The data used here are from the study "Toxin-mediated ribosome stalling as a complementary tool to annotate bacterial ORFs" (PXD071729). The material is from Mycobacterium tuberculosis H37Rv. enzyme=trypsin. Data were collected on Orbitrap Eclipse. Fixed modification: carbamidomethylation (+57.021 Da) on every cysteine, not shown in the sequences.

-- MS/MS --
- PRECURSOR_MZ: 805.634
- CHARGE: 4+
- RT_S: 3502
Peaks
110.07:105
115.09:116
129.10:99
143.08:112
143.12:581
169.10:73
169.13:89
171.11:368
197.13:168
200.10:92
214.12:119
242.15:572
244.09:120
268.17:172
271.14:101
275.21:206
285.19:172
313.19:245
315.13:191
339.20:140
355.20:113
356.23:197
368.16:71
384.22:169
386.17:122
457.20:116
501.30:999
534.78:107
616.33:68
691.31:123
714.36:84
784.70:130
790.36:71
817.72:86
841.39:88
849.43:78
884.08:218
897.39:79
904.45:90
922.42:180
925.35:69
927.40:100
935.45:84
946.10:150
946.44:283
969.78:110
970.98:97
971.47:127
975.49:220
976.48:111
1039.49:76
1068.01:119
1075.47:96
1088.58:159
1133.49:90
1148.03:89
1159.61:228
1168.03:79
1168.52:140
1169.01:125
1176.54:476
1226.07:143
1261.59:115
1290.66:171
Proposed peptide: GLAAAADGAAVGCGHAGDGNVHMAIACKDPEKK (99%)
Modifications: only the fixed ones
Elemental formula: C132H215N43O45S3
Cleavages seen: 24 of 32
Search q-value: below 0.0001
Protein match: Uncharacterized FAD-linked oxidoreductase Rv2280 (Rv2280, P9WIT1)
Precursor neutral mass: 3218.507 Da
Peak assignments:
  501.30 y4
  143.12 a2
  242.15 b3
  1176.54 y22++
  171.11 b2
  946.44 y28+++ 13C
  313.19 b4
  1159.61 y10
  975.49 y8
  884.08 y26+++
  275.21 y2
  356.23 a5
  315.13 AADG internal
  922.42 y27+++
  285.19 a4
  1290.66 y11
  384.22 b5
  1088.58 y9
  946.10 y28+++
  1226.07 y23++
  1168.52 y22-NH3++ 13C
  784.70 y22+++
  971.47 y18++ 13C
  386.17 DGNV internal
  244.09 ADG internal
  214.12 NV internal
  1068.01 y20++
  115.09 AA-CO internal
  1261.59 y24++
  355.20 PEK internal
  143.08 AA internal
  969.78 y29+++
  110.07 H immonium
  271.14 GNV internal
  129.10 y1-H2O
  970.98 y18++
  200.10 GAA internal
  904.45 y7
  1148.03 y21++
  841.39 y24+++
  817.72 y23+++
  935.45 y17++
  714.36 y12++
  1168.03 y22-NH3++
  849.43 y15++
  790.36 b19++
  616.33 y5